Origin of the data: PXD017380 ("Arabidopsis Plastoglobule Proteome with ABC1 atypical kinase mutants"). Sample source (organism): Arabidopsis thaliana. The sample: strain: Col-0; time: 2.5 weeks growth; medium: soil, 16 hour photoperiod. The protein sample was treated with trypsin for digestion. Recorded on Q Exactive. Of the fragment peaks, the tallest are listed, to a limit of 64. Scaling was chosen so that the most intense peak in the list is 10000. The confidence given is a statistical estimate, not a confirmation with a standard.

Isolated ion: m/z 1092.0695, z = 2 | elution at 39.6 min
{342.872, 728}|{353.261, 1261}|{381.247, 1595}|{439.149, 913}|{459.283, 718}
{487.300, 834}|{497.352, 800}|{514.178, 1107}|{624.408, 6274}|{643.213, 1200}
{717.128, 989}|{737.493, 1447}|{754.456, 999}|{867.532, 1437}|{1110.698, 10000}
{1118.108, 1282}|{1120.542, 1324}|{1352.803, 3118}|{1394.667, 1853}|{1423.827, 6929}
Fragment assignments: y6 at 624.408 | y7 +L at 737.493 | y10 +PLY at 1110.698 | y12 +NQ at 1352.803 | y13 +A at 1423.827 | b5-H2O at 514.178 | b6-H2O at 643.213 | internal LPGL at 381.247
Peptide: EESEGEVANQPLYLPGLIPK
Reliability: 0.90
Theoretical neutral mass: 2182.1158 Da; Precursor error: +4.0 ppm; Matched intensity: 71%; Cleavages seen: 5 of 19; Species: Arabidopsis thaliana; Neutral mass: 2182.124 Da; Stretches of unproven order: E1-V7, N9-Q10, P11-Y13, P15-K20